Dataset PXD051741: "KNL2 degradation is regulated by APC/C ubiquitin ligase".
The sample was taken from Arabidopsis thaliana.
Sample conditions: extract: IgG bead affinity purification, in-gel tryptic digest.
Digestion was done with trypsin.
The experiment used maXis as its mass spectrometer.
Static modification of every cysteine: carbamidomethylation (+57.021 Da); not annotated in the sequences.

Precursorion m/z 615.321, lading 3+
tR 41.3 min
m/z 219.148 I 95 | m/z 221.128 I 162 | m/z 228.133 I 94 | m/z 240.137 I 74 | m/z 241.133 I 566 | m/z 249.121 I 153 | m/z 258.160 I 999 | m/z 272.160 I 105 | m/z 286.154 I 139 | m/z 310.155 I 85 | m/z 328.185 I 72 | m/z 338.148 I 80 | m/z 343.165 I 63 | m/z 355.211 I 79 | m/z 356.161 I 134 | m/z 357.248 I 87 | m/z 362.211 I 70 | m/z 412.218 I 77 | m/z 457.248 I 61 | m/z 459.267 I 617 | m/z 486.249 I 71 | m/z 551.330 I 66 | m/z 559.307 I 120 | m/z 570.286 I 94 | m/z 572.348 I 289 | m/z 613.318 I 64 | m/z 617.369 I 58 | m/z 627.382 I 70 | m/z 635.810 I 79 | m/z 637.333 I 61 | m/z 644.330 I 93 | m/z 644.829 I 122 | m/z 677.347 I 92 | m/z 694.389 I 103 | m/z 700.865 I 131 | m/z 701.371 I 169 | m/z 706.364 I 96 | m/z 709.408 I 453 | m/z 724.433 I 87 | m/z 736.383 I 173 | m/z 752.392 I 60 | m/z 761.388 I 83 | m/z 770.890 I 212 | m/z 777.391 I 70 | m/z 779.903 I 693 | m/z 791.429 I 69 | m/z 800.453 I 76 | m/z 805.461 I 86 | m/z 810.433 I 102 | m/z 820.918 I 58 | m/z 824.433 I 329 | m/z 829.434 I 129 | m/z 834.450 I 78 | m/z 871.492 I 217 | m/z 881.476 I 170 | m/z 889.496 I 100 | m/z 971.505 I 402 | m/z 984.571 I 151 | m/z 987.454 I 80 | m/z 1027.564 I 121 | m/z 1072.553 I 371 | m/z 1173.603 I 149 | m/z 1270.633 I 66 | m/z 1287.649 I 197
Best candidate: WVSAINTTFDHIGGGLR - near certain
PTMs: none
Theoretical neutral mass: 1842.9377 Da
Intensity explained: 63%
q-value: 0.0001
Observed mass: 1842.941 Da
Order not fixed by the main ion series: G13-R17
Interpreted peaks: {"459.267": "y5", "572.348": "y6", "709.408": "y7", "355.211": "y7²⁺", "824.433": "y8", "971.505": "y9", "486.249": "y9²⁺", "1072.553": "y10", "1173.603": "y11", "1287.649": "y12", "644.330": "y12²⁺", "700.865": "y13²⁺", "736.383": "y14²⁺", "779.903": "y15²⁺", "829.434": "y16²⁺", "286.154": "b2", "1270.633": "y12-NH3", "635.810": "y12-NH3²⁺", "770.890": "y15-H2O²⁺", "820.918": "y16-NH3²⁺", "258.160": "a2", "221.128": "internal TF-CO", "228.133": "internal IN", "249.121": "internal TF", "272.160": "internal SAI", "644.829": "y12²⁺ iso1", "701.371": "y13²⁺ iso1"}